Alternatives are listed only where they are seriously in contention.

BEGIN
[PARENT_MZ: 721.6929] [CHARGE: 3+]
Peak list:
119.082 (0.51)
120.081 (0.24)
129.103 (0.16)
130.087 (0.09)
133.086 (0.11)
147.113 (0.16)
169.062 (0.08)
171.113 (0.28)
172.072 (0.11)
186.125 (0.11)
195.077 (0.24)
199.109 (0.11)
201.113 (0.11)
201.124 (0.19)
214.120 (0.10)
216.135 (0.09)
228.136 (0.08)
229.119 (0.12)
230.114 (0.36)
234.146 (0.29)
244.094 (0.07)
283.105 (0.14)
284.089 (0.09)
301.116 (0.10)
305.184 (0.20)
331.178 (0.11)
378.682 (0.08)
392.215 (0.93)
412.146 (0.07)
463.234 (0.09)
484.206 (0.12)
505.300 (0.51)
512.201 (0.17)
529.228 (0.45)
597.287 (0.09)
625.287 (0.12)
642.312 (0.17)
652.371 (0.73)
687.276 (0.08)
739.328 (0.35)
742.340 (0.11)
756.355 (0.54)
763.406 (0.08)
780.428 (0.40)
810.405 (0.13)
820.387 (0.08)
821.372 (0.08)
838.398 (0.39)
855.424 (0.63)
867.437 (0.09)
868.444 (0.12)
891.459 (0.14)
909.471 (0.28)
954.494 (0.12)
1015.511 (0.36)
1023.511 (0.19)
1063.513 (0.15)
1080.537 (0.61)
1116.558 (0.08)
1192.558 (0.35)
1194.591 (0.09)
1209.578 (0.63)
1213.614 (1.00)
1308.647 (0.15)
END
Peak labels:
147.11: y1+ +K
234.15: y2+ +S
305.18: y3+ +A
392.22: y4+ +S
505.30: y5+ +I
652.37: y6+ +F
780.43: y7+ +Q
909.47: y8+ +E
1023.51: y9+ +N
1080.54: y10+ +G
1209.58: y11+ +E
1308.65: y12+ +V
171.11: b2+ +LG
529.23: b5+ +EDN
642.31: b6+ +I
756.36: b7+ +N
855.42: b8+ +V
954.49: b9+ +V
129.10: y1-H2O+
130.09: y1-NH3+
216.14: y2-H2O+
763.41: y7-NH3+
891.46: y8-H2O+
1063.51: y10-NH3+
1192.56: y11-NH3+
512.20: b5-NH3+
625.29: b6-NH3+
739.33: b7-NH3+
838.40: b8-NH3+
172.07: int. GN
186.13: int. NV-CO
201.12: int. IS
214.12: int. NV
228.14: int. NI
229.12: int. VE
244.09: int. NE
283.11: int. EGN-H2O
301.12: int. EGN
120.08: imm F
First choice: LGEDNINVVEGNEQFISASK, probability 0.99
PTMs: none
Chemical formula: C92H147N25O35
Monoisotopic mass: 2162.0491 Da
Error: +3.6 ppm
Share of listed intensity explained: 71%
Bonds covered: 16 of 19
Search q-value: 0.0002
Species: Bos taurus

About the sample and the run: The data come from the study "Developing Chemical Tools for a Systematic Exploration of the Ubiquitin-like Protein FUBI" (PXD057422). This one is from Homo sapiens. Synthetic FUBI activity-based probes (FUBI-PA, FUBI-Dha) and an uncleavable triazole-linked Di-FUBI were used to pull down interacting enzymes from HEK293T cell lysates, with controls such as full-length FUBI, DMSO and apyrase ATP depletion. Sample details: strain: HEK293T; material: cell lysate pulldown; extract: neutravidin affinity pulldown. Peptides were produced with trypsin as the protease. MS used: Orbitrap Exploris 480. Charge deconvolution was applied to those fragments whose charge was readable.